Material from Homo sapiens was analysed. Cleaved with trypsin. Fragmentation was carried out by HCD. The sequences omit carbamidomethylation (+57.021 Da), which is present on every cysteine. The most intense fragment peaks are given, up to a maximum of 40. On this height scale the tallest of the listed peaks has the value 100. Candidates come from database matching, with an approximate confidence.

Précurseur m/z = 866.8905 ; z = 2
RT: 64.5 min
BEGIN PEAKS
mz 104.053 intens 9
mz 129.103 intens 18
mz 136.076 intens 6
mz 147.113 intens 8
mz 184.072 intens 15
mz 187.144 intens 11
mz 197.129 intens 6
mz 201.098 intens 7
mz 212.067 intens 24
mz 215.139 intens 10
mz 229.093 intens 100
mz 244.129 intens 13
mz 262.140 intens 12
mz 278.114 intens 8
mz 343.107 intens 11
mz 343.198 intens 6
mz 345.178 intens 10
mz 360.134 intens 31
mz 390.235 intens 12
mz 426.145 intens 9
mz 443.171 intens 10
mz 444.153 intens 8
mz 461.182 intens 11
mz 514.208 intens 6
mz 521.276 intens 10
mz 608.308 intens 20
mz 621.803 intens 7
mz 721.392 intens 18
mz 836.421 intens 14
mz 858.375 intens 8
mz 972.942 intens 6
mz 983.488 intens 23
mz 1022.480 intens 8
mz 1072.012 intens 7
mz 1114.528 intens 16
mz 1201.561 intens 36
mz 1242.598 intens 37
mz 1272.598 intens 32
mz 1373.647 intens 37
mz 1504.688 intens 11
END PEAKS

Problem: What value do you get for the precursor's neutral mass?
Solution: 1731.766 Da, where the mass equals 2 times (m/z − 1.00728).

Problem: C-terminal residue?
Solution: Lysine, symbol K.

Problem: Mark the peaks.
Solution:
m/z 104.053: immonium M
m/z 129.103: y1-H2O
m/z 147.113: y1
m/z 201.098: a2
m/z 212.067: b2-NH3
m/z 229.093: b2
m/z 244.129: y2-H2O
m/z 262.140: y2
m/z 343.107: b3-NH3
m/z 360.134: b3
m/z 390.235: y3
m/z 443.171: b4-H2O
m/z 444.153: b4-NH3
m/z 461.182: b4
m/z 514.208: b5-H2O
m/z 521.276: y4
m/z 608.308: y5
m/z 721.392: y6
m/z 836.421: y7
m/z 858.375: parent-NH3++
m/z 983.488: y8
m/z 1114.528: y9
m/z 1201.561: y10
m/z 1272.598: y11
m/z 1373.647: y12
m/z 1504.688: y13

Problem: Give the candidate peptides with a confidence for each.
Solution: NNMTASMFDLSMKDK, firm

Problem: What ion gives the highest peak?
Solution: What appears at m/z 229.093 is b2, namely the first 2 residues (NN), charge 1+.

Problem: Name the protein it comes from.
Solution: Rab11 family-interacting protein 1 (RAB11FIP1, Q6WKZ4), residues 151 to 165; the same sequence is also encoded elsewhere (other genes: 1).

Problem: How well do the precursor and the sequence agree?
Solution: The error is +2.0 ppm relative to the theoretical m/z of 866.8888.

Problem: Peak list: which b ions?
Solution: b2, b3 and b4.